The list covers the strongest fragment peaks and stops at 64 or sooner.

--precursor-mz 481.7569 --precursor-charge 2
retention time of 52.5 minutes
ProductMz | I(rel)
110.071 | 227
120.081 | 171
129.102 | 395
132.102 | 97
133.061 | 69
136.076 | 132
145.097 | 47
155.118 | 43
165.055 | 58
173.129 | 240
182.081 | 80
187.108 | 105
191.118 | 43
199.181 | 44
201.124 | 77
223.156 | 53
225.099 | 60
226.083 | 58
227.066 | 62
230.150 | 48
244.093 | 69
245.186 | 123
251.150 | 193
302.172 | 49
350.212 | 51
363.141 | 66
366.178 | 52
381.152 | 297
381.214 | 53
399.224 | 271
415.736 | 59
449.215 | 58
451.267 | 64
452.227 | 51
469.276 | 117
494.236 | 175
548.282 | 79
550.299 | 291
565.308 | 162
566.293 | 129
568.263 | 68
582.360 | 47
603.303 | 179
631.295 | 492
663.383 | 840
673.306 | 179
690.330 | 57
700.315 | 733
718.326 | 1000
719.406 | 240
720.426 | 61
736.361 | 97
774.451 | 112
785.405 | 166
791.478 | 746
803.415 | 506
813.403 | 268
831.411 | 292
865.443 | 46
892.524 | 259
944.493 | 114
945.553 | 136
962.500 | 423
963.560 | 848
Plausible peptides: {"DQHIHSLL": "99%"}
Modifications: none
Formula: C42H67N13O13
Monoisotopic mass: 961.4981 Da
Error: +1.2 ppm
Intensity explained: 43%
Bond coverage: 6 of 7
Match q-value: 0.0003
Protein: Transmembrane protein 45B (TMEM45B, Q96B21)
Order not fixed by the main ion series: D1-Q2
Ions assigned: y1 = 132.102; y2 = 245.186; y4 = 469.276; y5 = 582.360; b2 = 244.093; b3 = 381.152; b4 = 494.236; b5 = 631.295; b6 = 718.326; b7 = 831.411; y4-H2O = 451.267; b2-H2O = 226.083; b2-NH3 = 227.066; b3-H2O = 363.141; b6-H2O = 700.315; b7-H2O = 813.403; a5 = 603.303; a6 = 690.330; a7 = 803.415; prec = 962.500; imm(H) = 110.071

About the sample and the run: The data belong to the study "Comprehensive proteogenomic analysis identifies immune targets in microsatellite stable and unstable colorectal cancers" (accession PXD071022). The sample originates from Homo sapiens. Sample conditions: material: primary tumor tissue (colon); clinical group: colorectal adenocarcinoma; extract: HLA class I peptides (W6/32 immunoprecipitation). These are peptides measured without any protease digest. Note that the instrument was Orbitrap Ascend.